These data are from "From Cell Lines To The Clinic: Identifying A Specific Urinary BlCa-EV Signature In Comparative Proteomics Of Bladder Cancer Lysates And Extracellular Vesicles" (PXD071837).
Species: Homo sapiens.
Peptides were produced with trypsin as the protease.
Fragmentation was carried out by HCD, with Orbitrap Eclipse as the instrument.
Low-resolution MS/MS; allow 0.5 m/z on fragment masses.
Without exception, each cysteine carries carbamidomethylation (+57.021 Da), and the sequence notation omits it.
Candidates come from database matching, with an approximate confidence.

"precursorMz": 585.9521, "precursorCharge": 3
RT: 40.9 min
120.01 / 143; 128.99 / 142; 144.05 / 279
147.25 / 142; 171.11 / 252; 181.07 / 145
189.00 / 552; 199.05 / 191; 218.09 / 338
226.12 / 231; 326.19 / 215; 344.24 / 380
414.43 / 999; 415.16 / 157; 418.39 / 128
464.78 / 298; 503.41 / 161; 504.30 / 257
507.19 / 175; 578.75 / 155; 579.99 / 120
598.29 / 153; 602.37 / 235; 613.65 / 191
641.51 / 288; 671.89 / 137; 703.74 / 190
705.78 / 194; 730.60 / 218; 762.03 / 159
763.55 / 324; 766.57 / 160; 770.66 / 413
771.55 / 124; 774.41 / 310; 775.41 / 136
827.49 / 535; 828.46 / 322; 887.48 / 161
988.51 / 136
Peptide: DTEESGLHLSPTAAEAK (secure)
Modified residues: none
Calculated monoisotopic mass: 1754.8323 Da
Precursor error: +1.3 ppm
Cleavages seen: 9 of 16
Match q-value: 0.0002
From protein: Isoform 2 of Na(+)/H(+) exchange regulatory cofactor NHE-RF2 (NHERF2, Q15599-2)
Protein positions: 283-299
Taxon: Homo sapiens
Observed mass: 1754.834 Da
Order not shown by the fragments: D1-T2, G6-H8, P11-A13, A14-E15
Fragment matches: 147.25: y1, 189.00: a2, 199.05: b2-H2O, 218.09: y2, 344.24: y7(2+), 418.39: y4, 598.29: y12(2+), 641.51: y13(2+), 705.78: y14(2+) or b14(2+), 770.66: y15(2+), 774.41: y8, 775.41: y8 isotope, 887.48: y9